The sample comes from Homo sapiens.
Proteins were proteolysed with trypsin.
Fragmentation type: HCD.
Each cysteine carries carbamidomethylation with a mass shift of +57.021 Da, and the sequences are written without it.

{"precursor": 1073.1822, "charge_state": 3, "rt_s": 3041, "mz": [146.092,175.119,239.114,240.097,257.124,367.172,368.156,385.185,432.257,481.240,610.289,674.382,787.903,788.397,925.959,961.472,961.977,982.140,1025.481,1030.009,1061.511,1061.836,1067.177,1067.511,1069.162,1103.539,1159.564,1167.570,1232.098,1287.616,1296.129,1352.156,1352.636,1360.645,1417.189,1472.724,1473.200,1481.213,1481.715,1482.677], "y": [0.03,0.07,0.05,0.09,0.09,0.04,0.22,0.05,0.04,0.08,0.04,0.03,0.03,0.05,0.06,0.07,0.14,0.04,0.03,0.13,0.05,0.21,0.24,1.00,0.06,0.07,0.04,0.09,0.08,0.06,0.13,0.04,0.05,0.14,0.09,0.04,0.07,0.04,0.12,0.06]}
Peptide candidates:
1. QQQLEQEQFHAFEEMIRNQELEKER - 99%
Elemental formula: C137H213N41O47S
Theoretical neutral mass: 3216.5258 Da
From protein: STAM-binding protein (STAMBP, O95630)
Residues: 154-178
Measured neutral mass: 3216.525 Da
Assignments: 175.12 is y_1; 432.26 is y_3; 674.38 is y_5; 787.90 is y_12^2; 925.96 is y_14^2; 961.47 is y_15^2; 1030.01 is y_16^2; 1103.54 is y_17^2; 1167.57 is y_18^2; 1232.10 is y_19^2; 1296.13 is y_20^2; 1360.65 is y_21^2; 1417.19 is y_22^2; 1481.21 is y_23^2; 257.12 is b_2; 385.19 is b_3; 1287.62 is y_20-NH3^2; 239.11 is b_2-H2O; 240.10 is b_2-NH3; 367.17 is b_3-H2O; 368.16 is b_3-NH3; 481.24 is b_4-NH3; 610.29 is b_5-NH3; 1067.18 is p-H2O^3; 1067.51 is p-NH3^3; 788.40 is y_12^2+i; 961.98 is y_15^2+i; 1481.72 is y_23^2+i